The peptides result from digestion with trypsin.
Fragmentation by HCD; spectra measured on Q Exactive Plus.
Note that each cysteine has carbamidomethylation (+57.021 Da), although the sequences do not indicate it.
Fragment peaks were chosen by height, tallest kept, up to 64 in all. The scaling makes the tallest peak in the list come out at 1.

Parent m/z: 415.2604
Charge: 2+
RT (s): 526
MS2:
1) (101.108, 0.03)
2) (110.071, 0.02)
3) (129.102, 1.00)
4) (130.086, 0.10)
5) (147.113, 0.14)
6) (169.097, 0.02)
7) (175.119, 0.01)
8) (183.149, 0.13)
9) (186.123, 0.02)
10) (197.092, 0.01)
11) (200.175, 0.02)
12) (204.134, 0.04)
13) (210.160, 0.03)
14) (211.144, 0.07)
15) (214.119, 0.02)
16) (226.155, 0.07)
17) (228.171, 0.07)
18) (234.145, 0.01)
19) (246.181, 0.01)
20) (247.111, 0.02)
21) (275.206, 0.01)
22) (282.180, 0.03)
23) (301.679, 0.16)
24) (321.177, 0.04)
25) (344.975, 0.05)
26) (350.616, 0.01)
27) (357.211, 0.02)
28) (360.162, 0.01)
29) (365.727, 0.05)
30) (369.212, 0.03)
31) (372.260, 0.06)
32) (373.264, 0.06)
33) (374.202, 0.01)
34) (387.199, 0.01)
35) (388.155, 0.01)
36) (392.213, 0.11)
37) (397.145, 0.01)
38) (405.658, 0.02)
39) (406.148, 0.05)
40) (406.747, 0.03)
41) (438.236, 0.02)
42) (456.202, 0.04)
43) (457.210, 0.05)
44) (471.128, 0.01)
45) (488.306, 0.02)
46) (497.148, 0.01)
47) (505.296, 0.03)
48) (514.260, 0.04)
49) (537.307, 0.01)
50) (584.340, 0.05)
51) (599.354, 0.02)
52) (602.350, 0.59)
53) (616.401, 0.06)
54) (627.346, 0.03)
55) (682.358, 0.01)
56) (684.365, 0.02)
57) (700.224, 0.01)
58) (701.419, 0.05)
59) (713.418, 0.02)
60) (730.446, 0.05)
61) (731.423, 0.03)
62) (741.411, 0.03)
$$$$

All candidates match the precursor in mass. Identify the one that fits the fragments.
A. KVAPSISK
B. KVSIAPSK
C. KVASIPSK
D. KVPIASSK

The peptide is KVPIASSK (D).

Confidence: firm
Marked peaks:
* 101.108 = a1
* 129.102 = y1-18
* 130.086 = y1-17
* 147.113 = y1
* 200.175 = a2
* 210.160 = b2-18
* 211.144 = b2-17
* 228.171 = b2
* 234.145 = y2
* 282.180 = int(PIA)
* 301.679 = y6(2+)
* 321.177 = y3
* 369.212 = int(PIAS)
* 374.202 = y4-18
* 392.213 = y4
* 406.747 = precursor-17(2+)
* 505.296 = y5
* 584.340 = y6-18
* 602.350 = y6
* 701.419 = y7